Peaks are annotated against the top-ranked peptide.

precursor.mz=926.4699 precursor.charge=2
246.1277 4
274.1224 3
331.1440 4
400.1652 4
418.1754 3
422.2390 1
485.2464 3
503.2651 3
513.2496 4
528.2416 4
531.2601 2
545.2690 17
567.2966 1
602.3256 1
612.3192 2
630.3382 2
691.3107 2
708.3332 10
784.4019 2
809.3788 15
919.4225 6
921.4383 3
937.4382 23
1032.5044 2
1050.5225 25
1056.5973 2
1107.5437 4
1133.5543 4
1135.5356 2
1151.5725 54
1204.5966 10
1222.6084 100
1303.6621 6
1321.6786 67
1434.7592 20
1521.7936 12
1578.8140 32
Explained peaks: 246.1277 a2; 274.1224 b2; 331.1440 b3; 400.1652 b4-H2O; 418.1754 b4; 503.2651 a5; 513.2496 b5-H2O; 528.2416 y5-NH3; 531.2601 b5; 545.2690 y5; 612.3192 b6-H2O; 691.3107 y6-NH3; 708.3332 y6; 784.4019 b8-H2O; 809.3788 y7; 919.4225 y8-H2O; 937.4382 y8; 1032.5044 y9-H2O; 1050.5225 y9; 1133.5543 y10-H2O; 1151.5725 y10; 1204.5966 y11-H2O; 1222.6084 y11; 1303.6621 y12-H2O; 1321.6786 y12; 1434.7592 y13; 1521.7936 y14; 1578.8140 y15
Ranking:
1) C[+57.0215]LGSLVATLQTYPGSER (prob. 99%)
Calculated mass: 1850.9196 Da
Mass error: +3.0 ppm
Backbone bonds with an ion: 11 of 16
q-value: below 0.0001
Neutral mass: 1850.925 Da
Residues whose order the peaks leave open: C1-L2, P13-R17

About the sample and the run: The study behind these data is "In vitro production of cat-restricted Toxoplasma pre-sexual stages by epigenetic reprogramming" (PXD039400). The study covers Homo sapiens and Toxoplasma gondii RH. The sample: strain: RH AP2XII-1 mAID / AP2XI-2 mAID; material: infected human foreskin fibroblast cells; genotype: AP2XII-1 and AP2XI-2 conditional double knockdown (auxin-inducible degron); treatment: indole-3-acetic acid (AP2 depletion); time: 48 h; medium: DMEM with 10% fetal bovine serum. The proteins underwent trypsin digestion. Data were collected on Q Exactive HF.